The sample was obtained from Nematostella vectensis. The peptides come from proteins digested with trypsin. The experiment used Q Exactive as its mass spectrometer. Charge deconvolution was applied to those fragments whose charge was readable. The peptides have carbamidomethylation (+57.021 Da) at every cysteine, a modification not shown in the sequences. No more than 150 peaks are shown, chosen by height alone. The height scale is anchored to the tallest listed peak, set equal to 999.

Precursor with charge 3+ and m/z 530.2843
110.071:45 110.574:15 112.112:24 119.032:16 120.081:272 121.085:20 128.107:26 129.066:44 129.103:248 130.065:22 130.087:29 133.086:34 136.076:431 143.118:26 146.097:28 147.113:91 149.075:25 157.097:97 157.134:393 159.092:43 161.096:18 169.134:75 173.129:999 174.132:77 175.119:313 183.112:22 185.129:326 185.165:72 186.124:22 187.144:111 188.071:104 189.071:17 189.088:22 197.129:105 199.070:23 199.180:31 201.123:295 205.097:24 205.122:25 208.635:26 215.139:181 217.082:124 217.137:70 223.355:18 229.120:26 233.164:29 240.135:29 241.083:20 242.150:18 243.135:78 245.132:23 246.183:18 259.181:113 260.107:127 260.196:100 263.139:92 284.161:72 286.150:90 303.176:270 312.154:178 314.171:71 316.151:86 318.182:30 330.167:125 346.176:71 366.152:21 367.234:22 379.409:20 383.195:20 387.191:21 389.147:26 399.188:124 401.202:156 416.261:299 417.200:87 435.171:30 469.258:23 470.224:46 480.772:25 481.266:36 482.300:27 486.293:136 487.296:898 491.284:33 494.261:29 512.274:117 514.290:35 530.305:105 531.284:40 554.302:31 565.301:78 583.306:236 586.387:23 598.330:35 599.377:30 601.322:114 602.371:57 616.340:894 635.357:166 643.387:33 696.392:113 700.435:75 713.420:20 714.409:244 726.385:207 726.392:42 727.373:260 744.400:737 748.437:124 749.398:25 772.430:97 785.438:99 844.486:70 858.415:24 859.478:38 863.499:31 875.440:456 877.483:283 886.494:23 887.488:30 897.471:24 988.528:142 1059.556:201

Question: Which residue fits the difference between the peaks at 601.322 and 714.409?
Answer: It works out to 113.087, which fits leucine or isoleucine (L/I) (residue mass 113.084).

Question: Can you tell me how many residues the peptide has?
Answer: A total of 14 residues.

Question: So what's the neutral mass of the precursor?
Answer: By the relation M = (m/z − 1.00728) × 3, M is 1587.831 Da.

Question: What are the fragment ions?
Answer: y1 = 175.119, y2 = 303.176, y3 = 416.261, y3++ = 208.635, y4 = 487.296, y5 = 616.340, y6 = 744.400, y7 = 875.440, y8 = 988.528, y9 = 1059.556, b2 = 201.123, b3 = 316.151, b4 = 417.200, b6 = 601.322, b7 = 714.409, y2-NH3 = 286.150, y5-H2O = 598.330, y6-H2O = 726.392, y6-NH3 = 727.373, y7-NH3 = 858.415, b2-H2O = 183.112, b4-H2O = 399.188, b5-H2O = 512.274, b6-H2O = 583.306, b7-H2O = 696.392, a2 = 173.129, internal IA-CO = 157.134, internal IA = 185.129, internal TI-CO = 187.144, internal DT-CO = 189.088, internal TI-H2O = 197.129, internal DT-H2O = 199.070, internal TI = 215.139, internal DT = 217.082, internal LM-CO = 217.137, internal LD = 229.120, internal IQ = 242.150, internal LM = 245.132, internal MQ = 260.107, internal LDT-H2O = 312.154, internal EAI = 314.171, internal LDT = 330.167, internal MQE = 389.147, internal DTIA = 401.202, a2 13C = 174.132

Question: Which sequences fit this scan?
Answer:
- SLDTIALMQEAIQR	high, 99%

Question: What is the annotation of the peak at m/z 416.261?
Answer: The signal at m/z 416.261 corresponds to y3, namely the last 3 residues (IQR), charge 1+.

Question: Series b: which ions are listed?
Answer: b2, b3, b4, b6 and b7.

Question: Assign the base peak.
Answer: At m/z 173.129: a2, corresponding to the first 2 residues (SL), charge 1+, minus CO.

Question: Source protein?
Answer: Hcy-binding domain-containing protein (NEMVEDRAFT_v1g197687, A7RIN6), residues 223 to 236; it is shared, with other genes numbering 2.